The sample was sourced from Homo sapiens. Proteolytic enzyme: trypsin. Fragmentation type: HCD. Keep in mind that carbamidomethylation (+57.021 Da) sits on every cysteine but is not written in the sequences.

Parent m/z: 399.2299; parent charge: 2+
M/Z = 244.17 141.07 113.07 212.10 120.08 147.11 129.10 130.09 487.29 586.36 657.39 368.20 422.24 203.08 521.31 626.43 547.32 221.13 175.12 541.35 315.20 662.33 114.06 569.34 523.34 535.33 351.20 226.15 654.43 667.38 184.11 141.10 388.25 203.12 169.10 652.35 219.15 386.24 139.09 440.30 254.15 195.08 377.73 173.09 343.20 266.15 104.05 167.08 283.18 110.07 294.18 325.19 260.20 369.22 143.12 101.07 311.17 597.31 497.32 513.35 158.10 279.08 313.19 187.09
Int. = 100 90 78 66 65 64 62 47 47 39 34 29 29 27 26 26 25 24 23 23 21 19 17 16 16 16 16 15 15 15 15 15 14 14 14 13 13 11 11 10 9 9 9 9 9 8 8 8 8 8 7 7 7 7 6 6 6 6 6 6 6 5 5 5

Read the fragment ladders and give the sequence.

Taking the precursor at m/z 399.2299 with its charge of 2+, we get a neutral mass of 796.445 Da.

y ions: C-terminus first, starting mass water plus a proton (19.018):
y1 147.11: +128.09 = K
y2 244.17: +97.06 = P
y3 315.20: +71.03 = A
y4 386.24: +71.04 = A
y5 487.29: +101.05 = T
y6 586.36: +99.07 = V
y7 657.39: +71.03 = A
Beyond the last y ion, up to the whole peptide (MH+): 140.06 = P with the terminal +43.01

b fragments, read from the N-terminus, starting with one proton (1.007):
b1 141.07: +140.06 = P with the terminal +43.01
b2 212.10: +71.03 = A
b3 311.17: +99.07 = V

The spectrum is assigned to (+43.01)-PAVTAAPK, calculated mass 796.444 Da.

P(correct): 99%
What each peak is:
* 244.17 = y2
* 141.07 = b1
* 113.07 = a1
* 212.10 = b2
* 147.11 = y1
* 129.10 = y1-H2O
* 130.09 = y1-NH3
* 487.29 = y5
* 586.36 = y6
* 657.39 = y7
* 315.20 = y3
* 226.15 = y2-H2O
* 184.11 = a2
* 141.10 = internal AP-CO
* 169.10 = internal AP
* 386.24 = y4
* 173.09 = internal TA
* 343.20 = internal AVTA
* 283.18 = a3
* 311.17 = b3